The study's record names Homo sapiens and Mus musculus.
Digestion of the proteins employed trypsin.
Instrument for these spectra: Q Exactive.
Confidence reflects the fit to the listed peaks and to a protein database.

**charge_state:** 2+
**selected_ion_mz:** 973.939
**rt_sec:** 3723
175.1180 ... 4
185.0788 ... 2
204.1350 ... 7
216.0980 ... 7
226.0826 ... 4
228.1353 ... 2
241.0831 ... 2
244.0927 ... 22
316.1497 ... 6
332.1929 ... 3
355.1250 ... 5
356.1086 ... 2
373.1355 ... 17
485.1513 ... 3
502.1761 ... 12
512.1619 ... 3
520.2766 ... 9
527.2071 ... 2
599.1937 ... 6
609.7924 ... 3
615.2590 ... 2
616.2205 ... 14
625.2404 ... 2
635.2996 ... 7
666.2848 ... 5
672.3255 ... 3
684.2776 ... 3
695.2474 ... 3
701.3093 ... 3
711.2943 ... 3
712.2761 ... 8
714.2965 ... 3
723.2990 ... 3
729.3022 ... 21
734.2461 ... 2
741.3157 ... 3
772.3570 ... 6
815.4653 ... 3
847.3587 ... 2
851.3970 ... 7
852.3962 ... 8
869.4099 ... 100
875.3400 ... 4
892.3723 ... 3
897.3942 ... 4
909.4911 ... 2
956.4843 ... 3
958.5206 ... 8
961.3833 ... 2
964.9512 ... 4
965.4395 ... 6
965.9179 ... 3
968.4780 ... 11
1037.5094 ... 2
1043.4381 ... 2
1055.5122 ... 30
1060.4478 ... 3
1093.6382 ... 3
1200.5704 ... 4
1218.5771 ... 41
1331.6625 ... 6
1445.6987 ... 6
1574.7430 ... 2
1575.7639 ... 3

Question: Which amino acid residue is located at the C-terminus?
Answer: It is lysine (K).

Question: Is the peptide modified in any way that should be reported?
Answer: No modification to report.

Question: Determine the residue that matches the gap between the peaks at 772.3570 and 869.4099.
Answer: The gap is 97.0529, which matches proline (P), residue mass 97.0528.

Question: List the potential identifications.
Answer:
* NEEENIYSVPHDSTQGK, probability 99%

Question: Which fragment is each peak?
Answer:
869.4099: y8
1218.5771: y11
1055.5122: y10
244.0927: b2
729.3022: b6
373.1355: b3
616.2205: b5
502.1761: b4
968.4780: y9
520.2766: y5
852.3962: y15²⁺
712.2761: b6-NH3
204.1350: y2
635.2996: y6
851.3970: y8-H2O
216.0980: a2
1445.6987: y13
599.1937: b5-NH3
772.3570: y7
1331.6625: y12
355.1250: b3-H2O
666.2848: internal PHDSTQ
1200.5704: y11-H2O
875.3400: b7-NH3
226.0826: b2-H2O
892.3723: b7
701.3093: a6
1060.4478: b9-H2O
711.2943: b6-H2O
609.7924: y11²⁺
485.1513: b4-NH3
332.1929: y3
1574.7430: y14
356.1086: b3-NH3
961.3833: b8-H2O
228.1353: internal NI
1037.5094: y10-H2O

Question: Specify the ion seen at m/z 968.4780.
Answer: For m/z 968.4780, the assignment is y9: the last 9 residues (VPHDSTQGK), charge 1+.

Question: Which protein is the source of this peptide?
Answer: Rho GTPase-activating protein 35 (ARHGAP35, Q9NRY4, Homo sapiens), residues 1099 to 1115; number of other genes with the same peptide: 1.